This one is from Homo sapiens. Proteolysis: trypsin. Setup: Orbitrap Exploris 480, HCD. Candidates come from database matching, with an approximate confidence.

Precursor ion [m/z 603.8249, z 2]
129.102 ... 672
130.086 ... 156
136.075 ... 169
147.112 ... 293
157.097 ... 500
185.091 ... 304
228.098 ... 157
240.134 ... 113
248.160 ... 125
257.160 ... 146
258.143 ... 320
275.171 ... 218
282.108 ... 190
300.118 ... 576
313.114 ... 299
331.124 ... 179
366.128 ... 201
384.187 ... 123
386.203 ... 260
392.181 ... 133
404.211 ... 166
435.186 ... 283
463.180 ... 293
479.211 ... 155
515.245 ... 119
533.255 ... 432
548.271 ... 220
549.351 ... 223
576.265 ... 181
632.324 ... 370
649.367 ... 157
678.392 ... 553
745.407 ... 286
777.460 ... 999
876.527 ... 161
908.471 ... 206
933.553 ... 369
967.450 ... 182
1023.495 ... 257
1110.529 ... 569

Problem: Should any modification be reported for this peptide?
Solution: None to report.

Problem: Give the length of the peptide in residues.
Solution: Its length is 11 residues.

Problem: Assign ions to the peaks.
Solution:
y6: 777.460
y1-H2O: 129.102
y5: 678.392
y8: 933.553
TGV internal: 258.143
b4-H2O: 313.114
y1: 147.112
y4: 549.351
b4: 331.124
y7: 876.527
y1-NH3: 130.086
TGV-H2O internal: 240.134

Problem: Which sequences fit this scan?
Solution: DGTGVVEFVRK
Probability: 0.99

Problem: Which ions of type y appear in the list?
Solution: y1, y4, y5, y6, y7 and y8.

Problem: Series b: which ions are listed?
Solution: b4.